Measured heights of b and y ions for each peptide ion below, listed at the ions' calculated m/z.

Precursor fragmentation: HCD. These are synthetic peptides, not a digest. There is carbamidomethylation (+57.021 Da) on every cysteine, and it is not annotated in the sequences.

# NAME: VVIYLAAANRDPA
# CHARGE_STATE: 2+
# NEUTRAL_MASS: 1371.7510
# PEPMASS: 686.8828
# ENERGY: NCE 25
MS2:
187.108   56.0 (y2);
199.144   61.0 (b2);
302.135   11.0 (y3);
312.228   48.0 (b3);
449.741   4.0 (y9^2);
458.236   9.0 (y4);
475.292   39.0 (b4);
531.272   5.0 (y10^2);
572.279   34.0 (y5);
587.814   7.0 (y11^2);
588.376   18.0 (b5);
593.833   5.0 (b11^2);
642.359   2.0 (b12^2);
643.316   52.0 (y6);
659.413   16.0 (b6);
714.353   73.0 (y7);
730.450   10.0 (b7);
785.390   100.0 (y8);
801.487   4.0 (b8);
898.474   44.0 (y9);
1061.537   42.0 (y10);
1071.631   9.0 (b10);
1174.621   19.0 (y11);
1186.658   33.0 (b11)

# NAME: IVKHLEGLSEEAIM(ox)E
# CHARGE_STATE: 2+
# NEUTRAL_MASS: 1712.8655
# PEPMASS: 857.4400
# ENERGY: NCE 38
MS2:
148.060   4.0 (y1);
213.160   7.0 (b2);
295.096   100.0 (y2);
341.255   3.0 (b3);
408.180   12.0 (y3);
445.777   2.0 (b8^2);
478.314   8.0 (b4);
489.293   2.0 (b9^2);
553.814   9.0 (b10^2);
591.398   14.0 (b5);
618.335   11.0 (b11^2);
653.854   5.0 (b12^2);
720.440   13.0 (b6);
777.462   9.0 (b7);
890.546   15.0 (b8);
977.578   7.0 (b9);
1106.620   7.0 (b10);
1235.663   9.0 (b11);
1306.700   16.0 (b12);
1419.784   2.0 (b13)

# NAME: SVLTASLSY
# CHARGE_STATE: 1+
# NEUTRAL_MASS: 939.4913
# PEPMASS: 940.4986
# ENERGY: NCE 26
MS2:
182.081   2.1 (y1);
187.108   16.7 (b2);
269.113   33.3 (y2);
300.192   39.6 (b3);
382.197   10.4 (y3);
401.239   62.5 (b4);
469.229   16.7 (y4);
472.277   64.6 (b5);
540.266   22.9 (y5);
559.309   100.0 (b6);
641.314   35.4 (y6);
672.393   41.7 (b7);
754.398   20.8 (y7);
759.425   45.8 (b8)

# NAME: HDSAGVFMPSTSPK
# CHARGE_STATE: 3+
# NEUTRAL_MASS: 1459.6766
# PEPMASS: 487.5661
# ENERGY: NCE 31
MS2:
147.113   4.0 (y1);
244.166   14.0 (y2);
253.093   9.0 (b2);
308.669   30.0 (y6^2);
331.198   6.0 (y3);
340.125   2.0 (b3);
374.189   3.0 (y7^2);
411.162   2.0 (b4);
432.245   4.0 (y4);
468.184   19.0 (b5);
519.277   12.0 (y5);
567.252   52.0 (b6);
616.330   100.0 (y6);
714.321   49.0 (b7);
747.371   11.0 (y7);
894.439   4.0 (y8)

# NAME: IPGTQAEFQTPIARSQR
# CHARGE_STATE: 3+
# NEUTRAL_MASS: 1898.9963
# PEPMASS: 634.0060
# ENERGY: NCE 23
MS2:
211.144   15.8 (b2);
369.213   5.3 (b4);
602.333   21.1 (y10^2);
666.855   15.8 (y11^2);
702.373   42.1 (y12^2);
766.402   26.3 (y13^2);
816.926   15.8 (y14^2);
845.437   100.0 (y15^2);
893.963   47.4 (y16^2)

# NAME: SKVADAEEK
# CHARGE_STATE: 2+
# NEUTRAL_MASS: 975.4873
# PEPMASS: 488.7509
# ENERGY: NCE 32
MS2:
147.113   9.0 (y1);
216.134   48.0 (b2);
276.155   20.0 (y2);
315.203   22.0 (b3);
386.240   3.0 (b4);
405.198   5.0 (y3);
445.235   11.0 (y8^2);
476.235   22.0 (y4);
501.267   3.0 (b5);
572.304   1.0 (b6);
591.262   15.0 (y5);
662.299   67.0 (y6);
701.346   4.0 (b7);
761.368   100.0 (y7);
830.389   1.0 (b8)

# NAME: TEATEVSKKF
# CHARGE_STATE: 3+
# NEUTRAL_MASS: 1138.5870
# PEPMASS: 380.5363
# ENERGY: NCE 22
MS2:
166.086   5.0 (y1);
231.098   20.0 (b2);
294.181   2.0 (y2);
302.135   3.0 (b3);
304.692   3.0 (y5^2);
369.213   4.0 (y6^2);
419.737   12.0 (y7^2);
422.276   1.0 (y3);
455.256   100.0 (y8^2);
509.308   8.0 (y4);
519.777   32.0 (y9^2);
532.225   1.0 (b5);
608.377   6.0 (y5);
737.419   5.0 (y6);
838.467   1.0 (y7)

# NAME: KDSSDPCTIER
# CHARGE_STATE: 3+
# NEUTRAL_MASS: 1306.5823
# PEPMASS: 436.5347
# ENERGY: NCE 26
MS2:
175.119   9.0 (y1);
209.126   3.0 (y3^2);
259.650   4.0 (y4^2);
304.162   21.0 (y2);
315.640   7.0 (b6^2);
331.161   1.0 (b3);
339.666   1.0 (y5^2);
388.192   45.0 (y6^2);
417.246   36.0 (y3);
418.193   4.0 (b4);
518.293   89.0 (y4);
533.220   100.0 (b5);
630.273   8.0 (b6);
678.324   22.0 (y5);
775.377   4.0 (y6);
790.304   7.0 (b7);
891.351   3.0 (b8)

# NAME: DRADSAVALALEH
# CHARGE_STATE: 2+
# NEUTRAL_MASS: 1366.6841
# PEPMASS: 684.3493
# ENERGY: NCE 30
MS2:
156.077   100.0 (y1);
285.119   30.3 (y2);
393.691   12.1 (b8^2);
398.203   15.1 (y3);
450.233   21.2 (b9^2);
458.199   9.1 (b4);
469.241   15.1 (y4);
485.751   21.2 (b10^2);
542.293   6.1 (b11^2);
582.325   6.1 (y5);
616.269   3.0 (b6);
626.836   15.1 (y12^2);
653.362   6.1 (y6);
715.337   12.1 (b7);
786.374   27.3 (b8);
899.458   18.2 (b9);
910.499   3.0 (y9);
970.495   36.4 (b10);
1083.579   30.3 (b11);
1212.622   57.6 (b12)

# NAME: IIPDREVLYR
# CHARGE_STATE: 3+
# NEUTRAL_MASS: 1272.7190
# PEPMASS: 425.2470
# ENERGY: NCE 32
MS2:
175.119   14.0 (y1);
227.175   3.0 (b2);
338.182   4.0 (y2);
418.243   19.0 (y6^2);
451.266   3.0 (y3);
475.756   7.0 (y7^2);
524.283   100.0 (y8^2);
550.335   3.0 (y4);
580.825   4.0 (y9^2);
679.377   5.0 (y5)

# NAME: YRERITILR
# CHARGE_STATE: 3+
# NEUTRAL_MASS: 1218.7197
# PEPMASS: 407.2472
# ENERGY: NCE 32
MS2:
175.119   100.0 (y1);
288.203   41.7 (y2);
303.161   41.7 (b4^2);
320.172   16.7 (b2);
386.264   16.7 (y6^2);
401.287   50.0 (y3);
410.227   33.3 (b6^2);
450.785   50.0 (y7^2);
466.769   33.3 (b7^2);
502.335   66.7 (y4);
523.311   25.0 (b8^2);
615.419   33.3 (y5)